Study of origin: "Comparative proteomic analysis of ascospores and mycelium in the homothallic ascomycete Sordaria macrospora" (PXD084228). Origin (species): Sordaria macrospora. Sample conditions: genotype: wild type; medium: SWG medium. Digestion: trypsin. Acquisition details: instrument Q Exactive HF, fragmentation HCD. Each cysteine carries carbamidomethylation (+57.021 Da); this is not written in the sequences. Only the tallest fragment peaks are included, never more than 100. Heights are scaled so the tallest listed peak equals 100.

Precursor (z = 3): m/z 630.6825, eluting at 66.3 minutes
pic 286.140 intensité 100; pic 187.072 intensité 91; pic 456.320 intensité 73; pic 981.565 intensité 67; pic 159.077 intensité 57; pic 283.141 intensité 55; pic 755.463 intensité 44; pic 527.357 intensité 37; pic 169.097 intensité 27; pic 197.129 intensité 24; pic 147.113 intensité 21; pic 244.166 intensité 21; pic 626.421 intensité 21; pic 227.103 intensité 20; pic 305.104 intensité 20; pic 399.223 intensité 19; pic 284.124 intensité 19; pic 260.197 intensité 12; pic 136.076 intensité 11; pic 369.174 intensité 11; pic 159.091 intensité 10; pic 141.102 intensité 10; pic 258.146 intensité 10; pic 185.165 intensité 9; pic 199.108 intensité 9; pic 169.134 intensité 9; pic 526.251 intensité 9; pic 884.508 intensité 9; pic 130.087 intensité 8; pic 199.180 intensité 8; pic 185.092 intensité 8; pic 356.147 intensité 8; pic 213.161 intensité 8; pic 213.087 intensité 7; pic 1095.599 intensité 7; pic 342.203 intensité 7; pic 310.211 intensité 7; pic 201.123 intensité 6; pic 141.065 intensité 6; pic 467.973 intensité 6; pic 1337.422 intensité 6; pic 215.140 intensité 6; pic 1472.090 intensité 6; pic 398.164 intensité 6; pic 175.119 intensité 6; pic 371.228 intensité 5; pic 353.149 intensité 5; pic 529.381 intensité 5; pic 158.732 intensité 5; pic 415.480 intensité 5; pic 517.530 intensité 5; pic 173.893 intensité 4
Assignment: DAVIIDPANPEEVAPVLK (confidence 99%)
Mods: none
Bonds covered: 12 of 17
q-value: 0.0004
Protein match: hydroxyacylglutathione hydrolase (SMACR_02597, A0A8S9A722)
Order not fixed by the main ion series: D1-A2, I5-A8, P15-V16
Identified fragments:
m/z 130.087: y1-NH3
m/z 141.102: internal PA-CO
m/z 147.113: y1
m/z 159.077: a2
m/z 169.097: internal PA
m/z 169.134: internal PV-CO
m/z 185.092: internal DP-CO
m/z 185.165: internal VI-CO
m/z 187.072: b2
m/z 197.129: internal PV
m/z 199.108: internal PE-CO
m/z 213.087: internal DP
m/z 213.161: internal VI
m/z 227.103: internal PE
m/z 258.146: a3
m/z 260.197: y2
m/z 283.141: internal PAN
m/z 284.124: internal DPA
m/z 286.140: b3
m/z 310.211: internal PVL
m/z 342.203: internal IID
m/z 356.147: internal PEE
m/z 371.228: a4
m/z 398.164: internal DPAN
m/z 399.223: b4
m/z 456.320: y4
m/z 526.251: internal PEEVA
m/z 527.357: y5
m/z 626.421: y6
m/z 755.463: y7
m/z 884.508: y8
m/z 981.565: y9
m/z 1095.599: y10